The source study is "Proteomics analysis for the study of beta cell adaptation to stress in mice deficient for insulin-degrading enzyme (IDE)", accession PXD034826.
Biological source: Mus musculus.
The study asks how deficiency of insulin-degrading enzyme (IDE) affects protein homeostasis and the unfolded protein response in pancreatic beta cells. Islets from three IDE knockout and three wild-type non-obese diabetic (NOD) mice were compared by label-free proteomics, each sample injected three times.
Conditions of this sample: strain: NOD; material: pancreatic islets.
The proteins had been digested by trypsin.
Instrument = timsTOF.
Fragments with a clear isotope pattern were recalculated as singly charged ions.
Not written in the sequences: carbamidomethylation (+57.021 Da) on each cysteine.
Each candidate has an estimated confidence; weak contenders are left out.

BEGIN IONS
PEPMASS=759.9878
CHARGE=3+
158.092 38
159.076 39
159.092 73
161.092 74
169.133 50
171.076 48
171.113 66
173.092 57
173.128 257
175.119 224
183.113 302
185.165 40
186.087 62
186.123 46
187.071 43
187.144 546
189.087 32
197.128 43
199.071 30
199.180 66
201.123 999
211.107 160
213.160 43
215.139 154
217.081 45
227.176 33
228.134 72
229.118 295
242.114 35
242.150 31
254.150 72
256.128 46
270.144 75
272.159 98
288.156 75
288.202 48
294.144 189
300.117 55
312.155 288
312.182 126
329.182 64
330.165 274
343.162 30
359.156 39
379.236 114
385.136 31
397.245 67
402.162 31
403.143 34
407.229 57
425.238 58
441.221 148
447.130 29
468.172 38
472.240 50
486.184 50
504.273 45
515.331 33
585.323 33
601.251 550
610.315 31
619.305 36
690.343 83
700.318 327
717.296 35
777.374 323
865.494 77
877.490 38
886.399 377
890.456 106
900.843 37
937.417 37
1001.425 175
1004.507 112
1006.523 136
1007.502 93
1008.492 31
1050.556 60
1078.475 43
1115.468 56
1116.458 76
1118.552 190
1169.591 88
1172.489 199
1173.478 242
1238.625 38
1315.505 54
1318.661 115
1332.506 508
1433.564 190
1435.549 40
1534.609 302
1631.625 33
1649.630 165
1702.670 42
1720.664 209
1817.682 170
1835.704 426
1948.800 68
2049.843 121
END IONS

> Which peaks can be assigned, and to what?
175.119 y1, 312.182 y2, 441.221 y3, 601.251 y4, 700.318 y5, 886.399 y6, 1001.425 y7, 1115.468 y8, 1172.489 y9, 1332.506 y10, 1433.564 y11, 717.296 y11 2+, 1534.609 y12, 1649.630 y13, 1720.664 y14, 1835.704 y15, 1948.800 y16, 2049.843 y17, 229.118 b2, 330.165 b3, 158.092 y1-NH3, 1315.505 y10-NH3, 1631.625 y13-H2O, 1702.670 y14-H2O, 1817.682 y15-H2O, 211.107 b2-H2O, 312.155 b3-H2O, 425.238 b4-H2O, 201.123 a2, 159.076 int. N[+0.9840]A-CO, 187.071 int. N[+0.9840]A, 187.144 int. TI-CO, 189.087 int. DT-CO, 197.128 int. TI-H2O, 199.071 int. DT-H2O, 215.139 int. TI, 217.081 int. DT, 403.143 int. N[+0.9840]ADT, 447.130 int. CGND, 159.092 imm. W

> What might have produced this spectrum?
#1 EVTIN[+0.9840]ADTTCGNDWVCEHR (probable)

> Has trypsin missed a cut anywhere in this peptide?
Missed sites: 0.

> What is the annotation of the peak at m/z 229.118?
The signal at m/z 229.118 is annotated b2: the first 2 residues (EV), charge 1+.

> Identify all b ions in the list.
b2 and b3.